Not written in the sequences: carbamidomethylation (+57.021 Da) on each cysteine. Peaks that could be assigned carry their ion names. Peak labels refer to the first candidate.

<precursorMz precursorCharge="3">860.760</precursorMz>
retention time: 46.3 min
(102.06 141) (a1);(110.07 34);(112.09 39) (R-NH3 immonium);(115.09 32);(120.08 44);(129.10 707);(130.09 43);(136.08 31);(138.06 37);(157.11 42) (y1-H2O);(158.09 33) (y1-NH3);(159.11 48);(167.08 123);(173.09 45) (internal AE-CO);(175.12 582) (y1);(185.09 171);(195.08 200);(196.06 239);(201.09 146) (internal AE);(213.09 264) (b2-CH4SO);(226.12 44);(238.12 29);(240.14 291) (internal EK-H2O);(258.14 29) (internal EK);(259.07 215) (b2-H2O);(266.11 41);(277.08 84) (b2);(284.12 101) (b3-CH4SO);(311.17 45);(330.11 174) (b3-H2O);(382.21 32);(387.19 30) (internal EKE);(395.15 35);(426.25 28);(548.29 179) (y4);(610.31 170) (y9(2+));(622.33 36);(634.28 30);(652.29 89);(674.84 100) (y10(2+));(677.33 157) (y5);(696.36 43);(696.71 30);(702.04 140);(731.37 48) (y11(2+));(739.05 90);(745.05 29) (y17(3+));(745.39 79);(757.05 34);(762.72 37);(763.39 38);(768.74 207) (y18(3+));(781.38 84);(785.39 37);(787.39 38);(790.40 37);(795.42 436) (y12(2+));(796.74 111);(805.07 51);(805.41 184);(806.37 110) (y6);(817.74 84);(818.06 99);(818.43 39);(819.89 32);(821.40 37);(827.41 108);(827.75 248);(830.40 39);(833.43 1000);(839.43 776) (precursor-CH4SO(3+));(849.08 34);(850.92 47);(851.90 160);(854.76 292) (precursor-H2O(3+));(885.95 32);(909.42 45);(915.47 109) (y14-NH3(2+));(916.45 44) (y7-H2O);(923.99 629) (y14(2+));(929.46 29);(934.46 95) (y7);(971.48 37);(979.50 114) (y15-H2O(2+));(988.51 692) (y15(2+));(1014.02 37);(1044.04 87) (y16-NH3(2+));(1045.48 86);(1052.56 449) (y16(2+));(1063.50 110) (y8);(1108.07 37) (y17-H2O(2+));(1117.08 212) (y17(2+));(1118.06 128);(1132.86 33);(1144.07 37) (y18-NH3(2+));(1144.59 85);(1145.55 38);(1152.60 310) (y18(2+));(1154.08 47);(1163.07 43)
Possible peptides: {"EM(ox)AEKEKEKIEREKEELMER": "99%"}
Modified residues: oxidation on M2
Formula: C106H182N30O40S2
Theoretical neutral mass: 2579.2571 Da
Share of listed intensity explained: 57%
Protein's organism: Homo sapiens
Stretches of unproven order: E1-M2, K7-E8, L17-E19

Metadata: The sample was prepared from Homo sapiens. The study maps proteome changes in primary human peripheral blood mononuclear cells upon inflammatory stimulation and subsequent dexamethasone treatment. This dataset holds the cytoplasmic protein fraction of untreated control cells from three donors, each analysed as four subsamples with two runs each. Conditions of this sample: material: peripheral blood mononuclear cells; treatment: untreated control; extract: cytoplasmic proteins; method: LC-MS/MS, Q Exactive. The protein sample was treated with trypsin for digestion. The fragments were produced by HCD.